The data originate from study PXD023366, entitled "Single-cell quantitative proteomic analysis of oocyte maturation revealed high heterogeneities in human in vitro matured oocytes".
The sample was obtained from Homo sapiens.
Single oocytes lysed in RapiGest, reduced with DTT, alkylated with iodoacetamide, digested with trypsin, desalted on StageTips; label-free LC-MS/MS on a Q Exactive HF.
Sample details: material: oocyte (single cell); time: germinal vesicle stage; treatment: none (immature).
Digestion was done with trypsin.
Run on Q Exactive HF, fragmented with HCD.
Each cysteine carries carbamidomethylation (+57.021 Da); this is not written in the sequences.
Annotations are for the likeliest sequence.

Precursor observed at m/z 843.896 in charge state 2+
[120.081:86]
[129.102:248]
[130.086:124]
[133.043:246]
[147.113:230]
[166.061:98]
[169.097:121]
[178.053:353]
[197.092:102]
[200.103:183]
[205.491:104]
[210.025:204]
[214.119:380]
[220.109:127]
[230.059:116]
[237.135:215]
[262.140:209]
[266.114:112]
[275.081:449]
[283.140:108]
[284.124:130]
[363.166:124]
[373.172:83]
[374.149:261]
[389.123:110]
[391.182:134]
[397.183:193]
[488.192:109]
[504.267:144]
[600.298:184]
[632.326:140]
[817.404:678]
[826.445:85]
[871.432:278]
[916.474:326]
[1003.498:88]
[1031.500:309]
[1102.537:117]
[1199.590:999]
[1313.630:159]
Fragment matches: {"147.11": "y1 +K", "262.14": "y2 +D", "391.18": "y3 +E", "504.27": "y4 +L", "632.33": "y5 +Q", "817.40": "y7 +GQ", "916.47": "y8 +V", "1031.50": "y9 +D", "1102.54": "y10 +A", "1199.59": "y11 +P", "600.30": "y11++", "1313.63": "y12 +N", "214.12": "b2 +VN", "374.15": "b3 +C", "488.19": "b4 +N", "129.10": "y1-H2O", "130.09": "y1-NH3", "373.17": "y3-H2O", "197.09": "b2-NH3", "169.10": "int(PA)", "275.08": "int(NC)", "283.14": "int(NPA)", "284.12": "int(PAD)", "389.12": "int(NCN)", "133.04": "immonium C(cam)"}
Proposed peptide: VNCNPADVGQQLEDK
Posterior probability: 99%
Mods: only the fixed ones; Chemical formula: C68H111N21O27S; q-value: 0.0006; From protein: Inactive protein-arginine deiminase type-6 (PADI6, Q6TGC4); Residues: 161-175; Organism: Homo sapiens; Neutral mass: 1685.777 Da; Peptide ends: one end was not made by the enzyme; Residues the ladder does not order: V1-N2, G9-Q10